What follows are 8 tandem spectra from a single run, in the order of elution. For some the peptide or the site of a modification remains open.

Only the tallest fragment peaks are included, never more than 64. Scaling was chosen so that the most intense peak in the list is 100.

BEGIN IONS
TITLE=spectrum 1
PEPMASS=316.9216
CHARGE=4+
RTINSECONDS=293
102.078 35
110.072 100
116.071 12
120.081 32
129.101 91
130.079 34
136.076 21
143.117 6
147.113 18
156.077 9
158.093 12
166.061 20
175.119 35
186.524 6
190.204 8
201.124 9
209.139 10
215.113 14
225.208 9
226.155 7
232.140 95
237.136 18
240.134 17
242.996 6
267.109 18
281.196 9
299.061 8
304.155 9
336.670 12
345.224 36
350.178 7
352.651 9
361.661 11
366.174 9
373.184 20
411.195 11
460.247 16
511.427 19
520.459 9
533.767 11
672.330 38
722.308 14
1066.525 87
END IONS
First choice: VVHEKPDDLGR - very high, 99%
Mods: none | Share of listed intensity explained: 52% | Specificity: one end was not made by the enzyme
Interpreted peaks: 110.07 immonium H; 158.09 y(1)-NH3; 175.12 y(1); 209.14 internal-VH-CO; 215.11 y(2)-NH3; 226.16 internal-KP; 232.14 y(2); 237.14 internal-VH; 267.11 internal-HE; 336.67 y(6)++; 345.22 y(3); 460.25 y(4); 533.77 y(9)++; 672.33 y(6); 1066.53 y(9)

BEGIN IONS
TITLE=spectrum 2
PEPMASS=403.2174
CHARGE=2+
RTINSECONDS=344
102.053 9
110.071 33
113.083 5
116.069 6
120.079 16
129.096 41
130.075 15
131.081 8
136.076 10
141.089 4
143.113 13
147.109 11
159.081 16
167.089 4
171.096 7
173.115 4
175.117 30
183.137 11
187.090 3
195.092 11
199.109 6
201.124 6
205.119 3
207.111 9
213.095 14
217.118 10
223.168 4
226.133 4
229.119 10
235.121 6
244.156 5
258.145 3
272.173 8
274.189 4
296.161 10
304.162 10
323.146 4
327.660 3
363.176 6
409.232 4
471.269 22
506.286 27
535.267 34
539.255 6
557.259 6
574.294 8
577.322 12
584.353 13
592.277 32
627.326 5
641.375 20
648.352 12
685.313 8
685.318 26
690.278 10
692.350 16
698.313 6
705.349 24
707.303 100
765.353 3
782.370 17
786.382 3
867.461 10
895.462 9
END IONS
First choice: LDAPHPR - very high, 99%
Mods: none | Share of listed intensity explained: 18% | Specificity: one end was not made by the enzyme
Interpreted peaks: 110.07 immonium H; 175.12 y(1); 201.12 a(2); 229.12 b(2); 272.17 y(2); 409.23 y(3); 506.29 y(4); 577.32 y(5); 692.35 y(6)

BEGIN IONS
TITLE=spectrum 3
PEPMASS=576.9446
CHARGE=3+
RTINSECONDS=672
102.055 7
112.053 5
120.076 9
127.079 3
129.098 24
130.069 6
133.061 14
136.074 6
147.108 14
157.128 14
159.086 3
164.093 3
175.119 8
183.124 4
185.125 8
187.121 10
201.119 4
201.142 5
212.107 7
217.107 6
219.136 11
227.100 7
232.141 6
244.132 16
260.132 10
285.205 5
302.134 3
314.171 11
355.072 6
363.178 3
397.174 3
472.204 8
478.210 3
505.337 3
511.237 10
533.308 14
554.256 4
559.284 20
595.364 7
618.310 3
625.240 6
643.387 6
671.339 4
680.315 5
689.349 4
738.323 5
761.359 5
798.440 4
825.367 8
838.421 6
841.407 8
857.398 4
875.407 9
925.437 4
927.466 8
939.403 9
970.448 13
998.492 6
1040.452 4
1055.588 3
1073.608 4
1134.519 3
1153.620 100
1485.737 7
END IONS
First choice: DQPNYIATHAGEN[Deamidated]AVK - low, 55% or other - low, 45%
Interpreted peaks: 102.06 immonium E; 136.07 immonium Y; 618.31 y(6); 671.34 y(7)-H2O; 689.35 y(7); 998.49 y(10); 1485.74 y(14)

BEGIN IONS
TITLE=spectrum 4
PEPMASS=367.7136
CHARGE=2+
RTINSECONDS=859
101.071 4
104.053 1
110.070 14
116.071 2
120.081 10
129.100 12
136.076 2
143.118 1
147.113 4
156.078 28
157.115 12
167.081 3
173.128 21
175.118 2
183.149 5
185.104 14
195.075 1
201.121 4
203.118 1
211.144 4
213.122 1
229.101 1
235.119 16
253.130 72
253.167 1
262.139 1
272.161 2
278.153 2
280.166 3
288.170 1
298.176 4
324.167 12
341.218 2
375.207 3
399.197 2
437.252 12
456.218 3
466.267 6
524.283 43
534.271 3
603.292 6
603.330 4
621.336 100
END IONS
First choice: IPSLAPH - very high, 99%
Mods: none | Share of listed intensity explained: 73% | Specificity: one end was not made by the enzyme
Interpreted peaks: 110.07 immonium H; 156.08 y(1); 183.15 a(2); 211.14 b(2); 235.12 y(2)-H2O; 253.13 y(2); 272.16 internal-SLA; 280.17 b(3)-H2O; 298.18 b(3); 324.17 y(3); 437.25 y(4); 466.27 internal-PSLAP; 524.28 y(5); 603.33 y(6)-H2O; 621.34 y(6)

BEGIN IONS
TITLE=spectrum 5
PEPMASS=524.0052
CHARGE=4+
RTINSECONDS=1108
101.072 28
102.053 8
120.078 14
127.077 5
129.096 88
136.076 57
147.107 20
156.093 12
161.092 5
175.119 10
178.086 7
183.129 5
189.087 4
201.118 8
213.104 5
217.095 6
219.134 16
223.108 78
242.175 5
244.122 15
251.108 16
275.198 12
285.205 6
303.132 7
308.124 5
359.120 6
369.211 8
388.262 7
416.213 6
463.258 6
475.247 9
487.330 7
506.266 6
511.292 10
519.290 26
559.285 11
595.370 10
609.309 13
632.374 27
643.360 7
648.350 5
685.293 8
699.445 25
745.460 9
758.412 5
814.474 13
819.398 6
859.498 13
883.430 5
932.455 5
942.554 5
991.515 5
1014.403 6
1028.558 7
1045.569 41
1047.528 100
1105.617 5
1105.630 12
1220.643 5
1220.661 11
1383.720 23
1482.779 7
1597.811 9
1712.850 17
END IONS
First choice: SYGADDVYDYKDPDVIKK as its M+2 isotope - very high, 99%
Mods: none | Share of listed intensity explained: 32%
Interpreted peaks: 136.08 immonium Y; 223.11 a(2); 251.11 b(2); 308.12 b(3); 359.12 internal-GADD; 369.21 y(9)+++; 699.45 y(6); 814.47 y(7); 883.43 y(15)-H2O++; 942.55 y(8); 1105.63 y(9); 1220.66 y(10); 1383.72 y(11); 1482.78 y(12); 1597.81 y(13); 1712.85 y(14)

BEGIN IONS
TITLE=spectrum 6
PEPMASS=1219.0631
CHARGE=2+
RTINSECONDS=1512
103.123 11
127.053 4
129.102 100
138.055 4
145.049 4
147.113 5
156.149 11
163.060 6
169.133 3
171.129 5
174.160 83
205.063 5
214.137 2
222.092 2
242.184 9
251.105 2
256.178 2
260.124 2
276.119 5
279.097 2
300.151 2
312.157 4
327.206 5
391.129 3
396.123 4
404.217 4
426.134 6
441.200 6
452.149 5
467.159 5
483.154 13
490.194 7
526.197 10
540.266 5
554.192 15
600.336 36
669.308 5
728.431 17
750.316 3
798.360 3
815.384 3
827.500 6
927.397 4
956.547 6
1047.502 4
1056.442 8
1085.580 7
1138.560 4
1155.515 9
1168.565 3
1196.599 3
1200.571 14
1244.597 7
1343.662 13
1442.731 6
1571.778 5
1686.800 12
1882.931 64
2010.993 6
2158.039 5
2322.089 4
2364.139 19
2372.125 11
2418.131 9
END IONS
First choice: DYM[Oxidation]GAPVDEVEEEEVKPVQEK as its M+1 isotope - very high, 99%
Mods: oxidation on M3 | Share of listed intensity explained: 57%
Interpreted peaks: 129.10 y(1)-H2O; 147.11 y(1); 251.11 a(2); 279.10 b(2); 312.16 internal-PVD; 404.22 y(3); 426.13 b(3); 441.20 internal-PVDE; 483.15 b(4); 490.19 b(5)-CH4SO; 526.20 a(5); 540.27 internal-PVDEV; 554.19 b(5); 600.34 y(5); 669.31 internal-PVDEVE; 728.43 y(6); 750.32 b(7); 827.50 y(7); 956.55 y(8); 1085.58 y(9); 1196.60 y(10)-H2O; 1343.66 y(11); 1442.73 y(12); 1571.78 y(13); 1686.80 y(14); 1882.93 y(16); 2010.99 y(18); 2158.04 y(19)

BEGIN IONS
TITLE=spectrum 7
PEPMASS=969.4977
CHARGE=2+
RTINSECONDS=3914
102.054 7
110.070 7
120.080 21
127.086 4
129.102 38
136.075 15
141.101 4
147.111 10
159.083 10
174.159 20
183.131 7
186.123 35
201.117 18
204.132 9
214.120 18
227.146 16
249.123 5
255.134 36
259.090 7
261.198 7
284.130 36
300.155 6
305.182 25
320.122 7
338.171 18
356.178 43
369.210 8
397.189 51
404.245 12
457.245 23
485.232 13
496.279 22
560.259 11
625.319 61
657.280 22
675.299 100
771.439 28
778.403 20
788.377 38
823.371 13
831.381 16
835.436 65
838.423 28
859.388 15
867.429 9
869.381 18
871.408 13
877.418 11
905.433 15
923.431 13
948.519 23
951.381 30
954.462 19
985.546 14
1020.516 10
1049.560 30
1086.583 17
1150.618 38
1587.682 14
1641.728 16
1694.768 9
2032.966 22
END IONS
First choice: [Delta:H(2)C(2)]-IDTFGDLTTIGGAM[Oxidation]VVTGK - high, 90%
Mods: an acetaldehyde adduct on the N-terminus and oxidation on M14 | Share of listed intensity explained: 49%
Interpreted peaks: 120.08 immonium F; 129.10 y(1)-H2O; 147.11 y(1); 186.12 y(2)-H2O; 204.13 y(2); 249.12 internal-TF; 255.13 b(2); 305.18 y(3); 320.12 internal-FGD; 338.17 b(3)-H2O; 356.18 b(3); 404.25 y(4); 485.23 b(4)-H2O; 560.26 b(5); 657.28 b(6)-H2O; 675.30 b(6); 778.40 y(8); 788.38 b(7); 835.44 y(9); 871.41 b(8)-H2O; 948.52 y(10); 1049.56 y(11); 1150.62 y(12)

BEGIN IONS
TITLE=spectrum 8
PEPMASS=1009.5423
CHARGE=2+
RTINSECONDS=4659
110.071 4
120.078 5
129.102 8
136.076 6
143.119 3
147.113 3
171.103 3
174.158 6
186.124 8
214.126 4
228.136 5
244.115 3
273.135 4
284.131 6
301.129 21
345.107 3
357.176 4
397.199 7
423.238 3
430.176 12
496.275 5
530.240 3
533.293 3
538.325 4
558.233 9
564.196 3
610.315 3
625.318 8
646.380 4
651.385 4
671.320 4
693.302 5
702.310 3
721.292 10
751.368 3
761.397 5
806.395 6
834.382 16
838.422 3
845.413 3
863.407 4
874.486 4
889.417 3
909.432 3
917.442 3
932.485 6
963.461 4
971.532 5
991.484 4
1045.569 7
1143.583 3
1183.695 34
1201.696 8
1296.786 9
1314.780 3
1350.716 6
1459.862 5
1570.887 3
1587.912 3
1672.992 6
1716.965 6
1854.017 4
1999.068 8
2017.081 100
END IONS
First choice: YHEQYLPLVIDIIDSAK as its M+1 isotope - very high, 99%
Mods: none | Share of listed intensity explained: 62%
Interpreted peaks: 110.07 immonium H; 129.10 y(1)-H2O; 136.08 immonium Y; 147.11 y(1); 273.14 a(2); 301.13 b(2); 430.18 b(3); 530.24 a(4); 533.29 y(5); 538.33 internal-PLVID; 558.23 b(4); 646.38 y(6); 693.30 a(5); 721.29 b(5); 761.40 y(7); 834.38 b(6); 874.49 y(8); 1143.58 b(9); 1183.70 y(11); 1296.79 y(12); 1459.86 y(13); 1570.89 y(14)-NH3; 1587.91 y(14); 1716.97 y(15); 1854.02 y(16); 2017.08 parent

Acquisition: Protease for the digest: trypsin.